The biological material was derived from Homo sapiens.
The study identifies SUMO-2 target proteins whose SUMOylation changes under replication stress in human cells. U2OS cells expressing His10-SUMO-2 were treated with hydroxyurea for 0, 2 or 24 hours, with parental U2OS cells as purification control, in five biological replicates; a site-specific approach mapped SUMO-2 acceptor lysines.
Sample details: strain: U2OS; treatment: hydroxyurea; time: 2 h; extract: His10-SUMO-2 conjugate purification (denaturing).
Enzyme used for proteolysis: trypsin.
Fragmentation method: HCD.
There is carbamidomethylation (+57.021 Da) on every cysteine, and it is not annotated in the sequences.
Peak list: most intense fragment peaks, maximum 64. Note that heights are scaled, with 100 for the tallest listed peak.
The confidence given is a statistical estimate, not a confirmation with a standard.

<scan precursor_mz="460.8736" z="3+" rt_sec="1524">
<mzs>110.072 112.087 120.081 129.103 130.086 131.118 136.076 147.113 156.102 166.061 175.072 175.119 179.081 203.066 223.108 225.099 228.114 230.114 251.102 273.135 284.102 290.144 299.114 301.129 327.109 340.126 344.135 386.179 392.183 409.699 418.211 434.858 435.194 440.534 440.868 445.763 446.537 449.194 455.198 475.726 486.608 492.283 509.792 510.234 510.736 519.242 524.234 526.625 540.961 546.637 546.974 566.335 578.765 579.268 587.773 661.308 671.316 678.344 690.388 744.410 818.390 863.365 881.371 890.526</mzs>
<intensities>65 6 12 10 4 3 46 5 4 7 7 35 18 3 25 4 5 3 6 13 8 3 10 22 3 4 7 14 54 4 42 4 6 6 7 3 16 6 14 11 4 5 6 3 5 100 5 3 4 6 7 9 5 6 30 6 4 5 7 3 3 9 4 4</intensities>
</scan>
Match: (+43.01)-YHSDFNRQDR
Estimated probability: 0.95
Calculated mass: 1379.5967 Da
Precursor mass error: +1.7 ppm
Residues whose order the peaks leave open: D4-Q8
Explained peaks: imm. H (110.072), imm. R-NH3 (112.087), imm. F (120.081), imm. Y (136.076), internal SD-CO (175.072), y1 (175.119), a1 (179.081), internal SD (203.066), internal HS (225.099), y2 (290.144), internal HSD (340.126), b2 (344.135), y9^3+ (392.183), y6-NH3^2+ (409.699), parent-NH3^3+ (455.198), y7^2+ (475.726), y8-H2O^2+ (510.234), y8^2+ (519.242), y9-H2O^2+ (578.765), y9-H2O^2+ 13C (579.268), y9^2+ (587.773), y5-NH3 (671.316), y6-NH3 (818.390)